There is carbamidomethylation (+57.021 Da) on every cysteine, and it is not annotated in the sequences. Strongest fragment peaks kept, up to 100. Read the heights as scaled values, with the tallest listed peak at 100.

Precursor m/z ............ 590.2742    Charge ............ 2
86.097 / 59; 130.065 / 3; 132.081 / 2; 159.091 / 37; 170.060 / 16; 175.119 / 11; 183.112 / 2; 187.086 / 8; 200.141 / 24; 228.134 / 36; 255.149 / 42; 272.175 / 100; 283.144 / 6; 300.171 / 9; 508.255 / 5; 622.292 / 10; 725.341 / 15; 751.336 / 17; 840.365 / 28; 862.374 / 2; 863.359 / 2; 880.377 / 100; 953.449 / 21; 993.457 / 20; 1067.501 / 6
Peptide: WIEENGFER
Confidence in the match: 0.99
Formula: C53H74N14O17 | Theoretical neutral mass: 1178.5356 Da | Precursor error: -1.5 ppm | Share of listed intensity explained: 64% | Backbone bonds with an ion: 6 of 8 | Protein match: LPS-assembly protein LptD (lptD, A0A140FVZ0) | Species: Pseudomonas putida | Precursor neutral mass: 1178.534 Da | Stretches of unproven order: G6-E8
Peak identities:
  272.175 a2
  880.377 y7
  86.097 imm L/I
  159.091 imm W
  993.457 y8
  751.336 y6
  175.119 y1
  622.292 y5
  300.171 b2
  508.255 y4
  863.359 y7-NH3
  862.374 y7-H2O

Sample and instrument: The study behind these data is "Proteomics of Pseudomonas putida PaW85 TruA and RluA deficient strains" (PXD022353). Sample origin: Pseudomonas putida KT2440. Sample details: strain: PaW85 (KT2440 isogenic); material: whole cells; genotype: wild type; medium: M9 glucose + casamino acids; time: mid-log phase. Cleavage enzyme: trypsin. Mass spectrometer used: LTQ Orbitrap XL.